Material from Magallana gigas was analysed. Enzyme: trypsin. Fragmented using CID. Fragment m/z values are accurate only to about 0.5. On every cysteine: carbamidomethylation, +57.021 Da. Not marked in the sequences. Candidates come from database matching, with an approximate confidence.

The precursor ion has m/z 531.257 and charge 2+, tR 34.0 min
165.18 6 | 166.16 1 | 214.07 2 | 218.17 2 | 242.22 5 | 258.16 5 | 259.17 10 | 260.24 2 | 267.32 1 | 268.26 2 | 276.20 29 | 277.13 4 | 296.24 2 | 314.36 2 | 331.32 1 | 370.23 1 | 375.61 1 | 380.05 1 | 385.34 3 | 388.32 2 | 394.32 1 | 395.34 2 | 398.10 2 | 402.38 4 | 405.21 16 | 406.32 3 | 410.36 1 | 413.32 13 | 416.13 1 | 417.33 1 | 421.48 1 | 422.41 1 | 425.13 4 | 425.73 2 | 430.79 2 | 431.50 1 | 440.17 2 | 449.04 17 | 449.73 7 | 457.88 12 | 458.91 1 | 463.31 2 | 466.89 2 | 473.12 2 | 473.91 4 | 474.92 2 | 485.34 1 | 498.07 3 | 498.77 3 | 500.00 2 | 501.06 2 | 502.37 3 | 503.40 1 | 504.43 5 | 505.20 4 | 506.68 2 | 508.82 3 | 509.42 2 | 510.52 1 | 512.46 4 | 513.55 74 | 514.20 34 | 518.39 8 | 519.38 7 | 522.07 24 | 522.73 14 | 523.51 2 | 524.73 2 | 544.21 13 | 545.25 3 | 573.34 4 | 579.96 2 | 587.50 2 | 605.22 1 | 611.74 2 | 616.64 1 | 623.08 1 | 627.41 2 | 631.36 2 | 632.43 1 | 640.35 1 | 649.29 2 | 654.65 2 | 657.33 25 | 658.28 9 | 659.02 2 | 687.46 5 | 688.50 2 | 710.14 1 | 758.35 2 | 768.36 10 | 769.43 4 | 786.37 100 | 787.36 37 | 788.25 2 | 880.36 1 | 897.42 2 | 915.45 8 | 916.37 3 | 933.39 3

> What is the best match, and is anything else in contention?
FQELMHEK
Confidence in the match: 99%
Alternatives: none in contention

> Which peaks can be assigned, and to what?
  786.37 y6
  787.36 y6 iso1
  276.20 y2 or b2
  657.33 y5
  522.07 p-H2O²⁺
  405.21 b3
  413.32 y3
  544.21 y4
  457.88 y7²⁺
  259.17 b2-NH3 or y2-NH3
  768.36 b6-H2O or y6-H2O
  658.28 y5 iso1
  915.45 b7
  518.39 b4
  916.37 b7 iso1
  545.25 y4 iso1
  406.32 b3 iso1
  388.32 b3-NH3

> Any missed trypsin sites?
The peptide contains none.

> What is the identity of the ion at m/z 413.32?
m/z 413.32 represents y3, namely the last 3 residues (HEK), charge 1+.

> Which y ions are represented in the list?
y3, y4, y5, y6 and y7.